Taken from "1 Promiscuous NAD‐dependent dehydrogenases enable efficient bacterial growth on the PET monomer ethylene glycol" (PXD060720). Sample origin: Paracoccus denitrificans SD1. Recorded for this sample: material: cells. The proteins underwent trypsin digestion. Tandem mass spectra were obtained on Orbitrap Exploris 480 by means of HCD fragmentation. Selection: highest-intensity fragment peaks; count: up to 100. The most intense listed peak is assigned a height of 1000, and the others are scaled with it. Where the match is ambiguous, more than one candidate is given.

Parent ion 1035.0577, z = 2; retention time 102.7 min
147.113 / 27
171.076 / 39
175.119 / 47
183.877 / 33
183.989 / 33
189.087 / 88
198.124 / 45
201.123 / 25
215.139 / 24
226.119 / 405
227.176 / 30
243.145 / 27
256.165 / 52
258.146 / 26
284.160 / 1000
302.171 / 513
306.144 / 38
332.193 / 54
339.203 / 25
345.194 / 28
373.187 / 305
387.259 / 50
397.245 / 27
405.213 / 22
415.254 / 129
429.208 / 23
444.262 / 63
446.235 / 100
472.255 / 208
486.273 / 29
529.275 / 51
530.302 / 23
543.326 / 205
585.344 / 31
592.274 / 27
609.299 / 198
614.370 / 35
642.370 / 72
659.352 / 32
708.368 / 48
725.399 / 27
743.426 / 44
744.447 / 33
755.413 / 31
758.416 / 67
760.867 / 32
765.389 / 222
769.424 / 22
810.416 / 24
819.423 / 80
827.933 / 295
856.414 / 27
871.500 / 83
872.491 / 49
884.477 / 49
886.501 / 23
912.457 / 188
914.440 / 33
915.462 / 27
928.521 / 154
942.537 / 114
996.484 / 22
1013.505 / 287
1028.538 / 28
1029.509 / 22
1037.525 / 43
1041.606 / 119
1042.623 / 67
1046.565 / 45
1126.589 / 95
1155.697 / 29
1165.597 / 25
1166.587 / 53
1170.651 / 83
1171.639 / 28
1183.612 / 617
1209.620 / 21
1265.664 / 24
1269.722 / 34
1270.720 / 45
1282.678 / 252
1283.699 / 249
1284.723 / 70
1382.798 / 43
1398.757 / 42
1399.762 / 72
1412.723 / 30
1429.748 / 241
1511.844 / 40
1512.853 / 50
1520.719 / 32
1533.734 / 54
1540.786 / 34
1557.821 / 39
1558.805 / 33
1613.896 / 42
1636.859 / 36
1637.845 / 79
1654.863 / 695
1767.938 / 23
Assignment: STILPQFVGLTFGVYNGQK
Certainty: 0.99
Molecular formula: C97H149N23O27 | Calculated monoisotopic mass: 2068.0993 Da | Precursor mass error: +0.7 ppm | Bond coverage: 15 of 18 | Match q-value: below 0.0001 | From protein: Small ribosomal subunit protein uS19 (rpsS, A1B031)
Assignments: b3-18 at 284.160, y15 at 1654.863, y11 at 1183.612, b3 at 302.171, internal PQ at 226.119, internal PQF at 373.187, y15^2 at 827.933, y9 at 1013.505, y12 at 1282.678, y13 at 1429.748, y7 at 765.389, internal PQFV at 472.255, y5 at 609.299, y8 at 912.457, b4 at 415.254, y4 at 446.235, y10 at 1126.589, b2 at 189.087, y15-17^2 at 819.423, y15-17 at 1637.845, y3 at 332.193, y11-17 at 1166.587, internal PQFVG at 529.275, a4 at 387.259, y16^2 at 884.477, y6 at 708.368, internal PQ-28 at 198.124, b2-18 at 171.076, internal TFG at 306.144, y15-18 at 1636.859, y14-17 at 1540.786, internal IL at 227.176, y13-17 at 1412.723, internal LPQF at 486.273, y1 at 147.113, b4-18 at 397.245, y5-17 at 592.274, y2-17 at 258.146, internal LPQ at 339.203, y11-18 at 1165.597, internal TI at 215.139, y4-17 at 429.208, y16 at 1767.938, b8 at 886.501, internal TFGV at 405.213, b7-18 at 769.424, y9-17 at 996.484
Likely co-fragmented peptide: VVGAETLEDLIGQTVPASIR (2+), giving y1 at 175.119, b3 at 256.165, y5 at 543.326, y8 at 871.500, y9 at 928.521, y10 at 1041.606, y12 at 1269.722, y13 at 1398.757, y14 at 1511.844